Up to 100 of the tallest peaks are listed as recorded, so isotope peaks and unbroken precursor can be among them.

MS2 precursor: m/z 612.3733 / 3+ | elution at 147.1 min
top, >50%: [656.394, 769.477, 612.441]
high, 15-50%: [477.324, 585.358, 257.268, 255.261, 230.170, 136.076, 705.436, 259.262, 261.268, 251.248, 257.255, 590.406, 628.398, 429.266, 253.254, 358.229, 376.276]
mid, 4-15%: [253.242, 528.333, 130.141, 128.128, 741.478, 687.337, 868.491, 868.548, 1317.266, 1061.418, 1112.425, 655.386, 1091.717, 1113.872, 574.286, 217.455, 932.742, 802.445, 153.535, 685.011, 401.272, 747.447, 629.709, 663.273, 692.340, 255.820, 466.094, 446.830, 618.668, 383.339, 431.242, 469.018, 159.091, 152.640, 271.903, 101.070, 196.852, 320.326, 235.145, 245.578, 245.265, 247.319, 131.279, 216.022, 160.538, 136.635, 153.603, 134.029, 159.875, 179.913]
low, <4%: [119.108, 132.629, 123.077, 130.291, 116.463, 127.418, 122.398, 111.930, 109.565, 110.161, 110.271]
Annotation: 376.28: y1 +K[+229.1629]; 477.32: y2 +T; 590.41: y3 +I; 705.44: y4 +D; 868.49: y5 +Y; 358.23: b1 +[+229.1629]-Q; 429.27: b2 +A; 528.33: b3 +V; 585.36: b4 +G; 656.39: b5 +A; 769.48: b6 +L; 868.55: b7 +V; 401.27: a2; 628.40: a5; 741.48: a6; 101.07: imm(Q); 136.08: imm(Y); 230.17: cleaved tag; 128.13: reporter; 130.14: reporter
Peptide: [+229.1629]-QAVGALVVYDITK[+229.1629] (0.99)
Modifications: a TMT 6/10/11-plex tag on the N-terminus and a TMT 6/10/11-plex tag on K13
Molecular formula: C79[13C]8H145N17[15N]2O23
Theoretical neutral mass: 1834.0970 Da
Matched intensity: 49%
Taxon: Mytilus galloprovincialis
Neutral mass: 1834.098 Da
Order not fixed by the main ion series: none

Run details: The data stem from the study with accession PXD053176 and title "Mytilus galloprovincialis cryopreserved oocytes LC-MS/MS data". Origin (species): Mytilus galloprovincialis. Sample conditions: material: oocytes; multiplexed conditions: seawater control, DMSO 1.5 M, ethylene glycol 1.5 M, each cryoprotectant with flash freezing or monitored slow freezing; fraction: 6. Protease used: trypsin. The spectra were recorded on LTQ Orbitrap Elite.